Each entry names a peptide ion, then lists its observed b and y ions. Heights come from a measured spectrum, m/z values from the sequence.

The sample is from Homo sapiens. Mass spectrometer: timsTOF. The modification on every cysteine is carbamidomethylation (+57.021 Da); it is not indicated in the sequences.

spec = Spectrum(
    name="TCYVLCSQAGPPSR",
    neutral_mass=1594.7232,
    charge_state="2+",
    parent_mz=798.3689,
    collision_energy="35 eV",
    x=[359.204, 959.436, 1072.520, 1171.589, 1237.534],
    RelativeIntensity=[100, 26, 87, 83, 47],
    ion=["y3", "y9", "y10", "y11", "b11"]
)

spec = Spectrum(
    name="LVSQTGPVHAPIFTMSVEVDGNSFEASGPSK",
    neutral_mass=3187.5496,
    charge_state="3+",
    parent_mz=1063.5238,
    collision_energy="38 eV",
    x=[331.198, 388.219, 428.250, 475.251, 495.772, 529.298, 546.288, 600.840, 647.799, 675.331, 712.320, 724.898, 782.441, 790.419, 822.399, 833.935, 883.469, 909.431, 919.500, 947.990, 990.537, 994.949, 997.524, 1023.474, 1055.038, 1080.496, 1083.549, 1100.017, 1140.570, 1184.086, 1195.523, 1200.674, 1253.600, 1294.591, 1347.742, 1357.660, 1401.176, 1423.634, 1448.790, 1609.734],
    RelativeIntensity=[89, 100, 24, 52, 78, 49, 45, 44, 50, 41, 90, 46, 65, 53, 37, 21, 46, 27, 41, 57, 21, 36, 77, 38, 45, 34, 25, 14, 66, 67, 27, 25, 30, 27, 21, 20, 42, 22, 22, 37],
    ion=["y3", "y4", "b4", "y5", "b10²⁺", "b5", "y6", "b12²⁺", "y13²⁺", "y7", "y14²⁺", "b14²⁺", "b8", "b15²⁺", "y8", "b16²⁺", "b17²⁺", "y9", "b9", "b18²⁺", "b10", "y19²⁺", "b19²⁺", "y10", "b20²⁺", "y11", "b21²⁺", "y21²⁺", "b22²⁺", "b23²⁺", "y12", "b12", "y24²⁺", "y13", "b13", "b26²⁺", "b27²⁺", "y14", "b14", "y16"]
)

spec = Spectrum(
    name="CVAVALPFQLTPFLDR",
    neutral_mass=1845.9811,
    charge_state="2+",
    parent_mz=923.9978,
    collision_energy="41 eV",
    x=[331.143, 430.212, 501.249, 614.333, 647.351, 748.399, 858.454, 861.483, 986.513, 1099.597, 1200.645, 1233.663, 1346.747, 1516.852],
    RelativeIntensity=[78, 71, 100, 45, 33, 33, 29, 46, 64, 49, 45, 39, 39, 29],
    ion=["b3", "b4", "b5", "b6", "y5", "y6", "b8", "y7", "b9", "b10", "b11", "y10", "y11", "y13"]
)

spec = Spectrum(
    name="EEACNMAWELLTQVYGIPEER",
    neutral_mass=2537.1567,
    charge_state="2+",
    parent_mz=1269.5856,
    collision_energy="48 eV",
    x=[490.160, 530.257, 604.203, 643.341, 700.362, 735.244, 863.426, 962.494, 1090.553, 1121.403, 1234.487, 1304.684, 1347.571, 1576.677],
    RelativeIntensity=[53, 100, 83, 59, 49, 54, 34, 42, 26, 50, 18, 57, 25, 38],
    ion=["b4", "y4", "b5", "y5", "y6", "b6", "y7", "y8", "y9", "b9", "b10", "y11", "b11", "b13"]
)

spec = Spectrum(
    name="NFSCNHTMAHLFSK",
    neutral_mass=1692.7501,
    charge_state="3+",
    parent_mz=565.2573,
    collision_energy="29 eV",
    x=[262.119, 349.151, 381.213, 417.221, 494.297, 536.274, 631.356, 673.311, 702.393, 716.827, 790.361, 861.331, 934.482, 1071.540, 1185.583],
    RelativeIntensity=[53, 26, 100, 68, 30, 53, 75, 77, 58, 64, 31, 14, 42, 31, 36],
    ion=["b2", "b3", "y3", "y7²⁺", "y4", "y9²⁺", "y5", "y11²⁺", "y6", "y12²⁺", "y13²⁺", "b7", "y8", "y9", "y10"]
)

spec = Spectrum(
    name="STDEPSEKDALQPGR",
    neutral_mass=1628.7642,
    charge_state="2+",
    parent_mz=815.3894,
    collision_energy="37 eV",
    x=[329.193, 457.252, 570.336, 641.373, 756.400, 874.379, 884.495, 989.406, 1013.537, 1060.443, 1173.527, 1197.622, 1326.665],
    RelativeIntensity=[100, 39, 39, 32, 48, 28, 33, 32, 51, 54, 41, 84, 50],
    ion=["y3", "y4", "y5", "y6", "y7", "b8", "y8", "b9", "y9", "b10", "b11", "y11", "y12"]
)

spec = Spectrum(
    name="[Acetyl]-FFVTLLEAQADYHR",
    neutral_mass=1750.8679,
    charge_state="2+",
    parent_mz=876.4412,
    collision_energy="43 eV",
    x=[337.155, 436.223, 537.271, 650.355, 763.439, 789.364, 860.401, 892.482, 989.444, 1102.528, 1316.659],
    RelativeIntensity=[100, 33, 60, 19, 63, 36, 57, 55, 77, 21, 28],
    ion=["b2", "b3", "b4", "b5", "b6", "y6", "y7", "b7", "y8", "y9", "y11"]
)

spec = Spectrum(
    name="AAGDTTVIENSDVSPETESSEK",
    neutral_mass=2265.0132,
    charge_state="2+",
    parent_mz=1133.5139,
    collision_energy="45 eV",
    x=[276.155, 363.187, 416.178, 450.219, 517.225, 579.262, 616.294, 680.310, 729.378, 809.352, 858.420, 906.405, 972.463, 993.437, 1092.505, 1174.522, 1273.591, 1360.623, 1408.607, 1650.734],
    RelativeIntensity=[45, 100, 56, 93, 42, 91, 56, 44, 94, 42, 97, 54, 88, 82, 43, 62, 67, 50, 31, 54],
    ion=["y2", "y3", "b5", "y4", "b6", "y5", "b7", "y6", "b8", "y7", "b9", "y8", "b10", "y9", "y10", "b12", "b13", "b14", "y13", "y15"]
)

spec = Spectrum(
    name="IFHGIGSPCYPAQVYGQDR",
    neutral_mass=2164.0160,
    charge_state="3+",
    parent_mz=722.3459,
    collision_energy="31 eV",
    x=[369.182, 418.204, 455.240, 475.226, 485.234, 517.257, 566.766, 568.324, 598.788, 615.292, 638.289, 650.811, 712.378, 714.840, 727.330, 737.358, 764.374, 865.416, 874.417, 936.453, 969.461, 1026.473, 1033.506, 1132.524, 1300.614],
    RelativeIntensity=[100, 30, 42, 36, 73, 72, 44, 67, 91, 60, 45, 42, 32, 68, 51, 45, 64, 48, 48, 45, 44, 36, 25, 48, 56],
    ion=["y6²⁺", "y3", "b4", "y4", "b9²⁺", "y9²⁺", "b10²⁺", "b5", "y10²⁺", "b11²⁺", "y5", "b12²⁺", "b7", "b13²⁺", "y12²⁺", "y6", "b14²⁺", "y7", "b16²⁺", "y8", "b9", "y18²⁺", "y9", "b10", "b12"]
)

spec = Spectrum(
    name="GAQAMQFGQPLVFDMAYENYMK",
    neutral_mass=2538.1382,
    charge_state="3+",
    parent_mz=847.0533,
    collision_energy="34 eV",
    x=[257.124, 278.153, 328.162, 424.186, 441.217, 459.202, 555.260, 587.261, 656.273, 684.302, 734.329, 791.350, 810.875, 847.365, 874.905, 903.415, 918.403, 919.409, 976.950, 1016.462, 1040.979, 1049.443, 1106.499, 1129.546, 1142.018, 1164.470, 1228.614, 1241.566, 1311.538, 1410.607, 1490.710, 1523.691, 1620.744, 1621.750],
    RelativeIntensity=[41, 85, 24, 36, 69, 87, 78, 55, 78, 66, 87, 30, 49, 100, 62, 31, 61, 77, 55, 44, 41, 20, 63, 58, 49, 35, 39, 21, 57, 34, 44, 43, 20, 49],
    ion=["b3", "y2", "b4", "y6²⁺", "y3", "b5", "y4", "b6", "y10²⁺", "y5", "b7", "b8", "y13²⁺", "y6", "y14²⁺", "y15²⁺", "y7", "b9", "y16²⁺", "b10", "y17²⁺", "y8", "y18²⁺", "b11", "y19²⁺", "y9", "b12", "y21²⁺", "y10", "y11", "b14", "y12", "y13", "b15"]
)